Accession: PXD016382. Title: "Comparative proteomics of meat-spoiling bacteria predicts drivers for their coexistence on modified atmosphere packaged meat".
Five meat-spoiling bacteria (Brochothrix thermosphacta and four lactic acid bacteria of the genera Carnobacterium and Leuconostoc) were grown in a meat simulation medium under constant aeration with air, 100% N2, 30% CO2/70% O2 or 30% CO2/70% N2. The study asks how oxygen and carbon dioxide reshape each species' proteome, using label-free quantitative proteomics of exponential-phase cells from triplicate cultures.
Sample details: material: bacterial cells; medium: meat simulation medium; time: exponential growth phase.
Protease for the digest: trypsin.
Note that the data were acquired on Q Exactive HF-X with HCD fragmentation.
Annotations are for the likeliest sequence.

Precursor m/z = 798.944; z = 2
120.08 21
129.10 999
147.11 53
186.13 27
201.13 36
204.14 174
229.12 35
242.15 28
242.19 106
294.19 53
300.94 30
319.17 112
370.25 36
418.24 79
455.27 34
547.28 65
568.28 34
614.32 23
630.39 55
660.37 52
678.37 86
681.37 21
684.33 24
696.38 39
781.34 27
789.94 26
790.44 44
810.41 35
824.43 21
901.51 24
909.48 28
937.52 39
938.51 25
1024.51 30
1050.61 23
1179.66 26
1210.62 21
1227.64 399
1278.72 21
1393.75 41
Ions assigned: 129.10 [y_1-18], 1227.64 [y_11], 204.14 [y_2], 319.17 [y_3], 242.19 [LK internal], 678.37 [y_12^2+], 418.24 [y_4], 547.28 [y_5], 147.11 [y_1], 660.37 [y_6], 790.44 [precursor-17^2+], 1393.75 [b_13], 696.38 [b_7], 937.52 [b_9], 201.13 [EV-28 internal], 370.25 [b_4], 229.12 [EV internal], 568.28 [PNDQI internal], 242.15 [b_3], 186.13 [y_2-18], 1179.66 [b_11], 789.94 [precursor-18^2+], 901.51 [y_8], 614.32 [y_11^2+], 1050.61 [b_10], 824.43 [b_8], 681.37 [PNDQIL internal], 1278.72 [b_12], 1210.62 [y_11-17]
Interpretation: AGLKPNDQILEVDGK
Reliability: 0.99
Explained intensity: 88%
Bonds covered: 10 of 14
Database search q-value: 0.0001
Measured neutral mass: 1595.873 Da
Residues whose order the peaks leave open: A1-L3, P5-D7